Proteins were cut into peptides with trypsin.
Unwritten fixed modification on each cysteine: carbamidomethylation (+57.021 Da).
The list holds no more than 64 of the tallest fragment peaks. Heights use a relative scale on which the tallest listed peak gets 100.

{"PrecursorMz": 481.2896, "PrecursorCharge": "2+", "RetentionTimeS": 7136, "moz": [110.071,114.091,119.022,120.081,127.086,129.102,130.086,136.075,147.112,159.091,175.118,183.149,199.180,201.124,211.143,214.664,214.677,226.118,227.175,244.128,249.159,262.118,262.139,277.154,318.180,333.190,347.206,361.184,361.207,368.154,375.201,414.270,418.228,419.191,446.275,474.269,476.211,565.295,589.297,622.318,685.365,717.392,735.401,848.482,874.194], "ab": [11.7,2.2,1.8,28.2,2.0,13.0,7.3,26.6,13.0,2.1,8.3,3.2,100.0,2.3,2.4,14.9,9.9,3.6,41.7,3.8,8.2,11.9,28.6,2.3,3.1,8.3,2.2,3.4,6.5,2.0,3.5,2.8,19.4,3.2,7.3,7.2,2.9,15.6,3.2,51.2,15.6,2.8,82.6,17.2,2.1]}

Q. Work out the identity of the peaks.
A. 147.112 [y(1) +K]; 262.139 [y(2) +D]; 361.207 [y(3) +V]; 418.228 [y(4) +G]; 565.295 [y(5) +F]; 622.318 [y(6) +G]; 735.401 [y(7) +L]; 848.482 [y(8) +L]; 227.175 [b(2) +IL]; 129.102 [y(1)-H2O]; 130.086 [y(1)-NH3]; 244.128 [y(2)-H2O]; 717.392 [y(7)-H2O]; 199.180 [a(2)]; 262.118 [internal GFG]; 318.180 [internal LGF]; 361.184 [internal GFGV]; 375.201 [internal LGFG]; 419.191 [internal FGVD]; 120.081 [imm(F)]

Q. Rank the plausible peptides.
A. ILLGFGVDK (99%)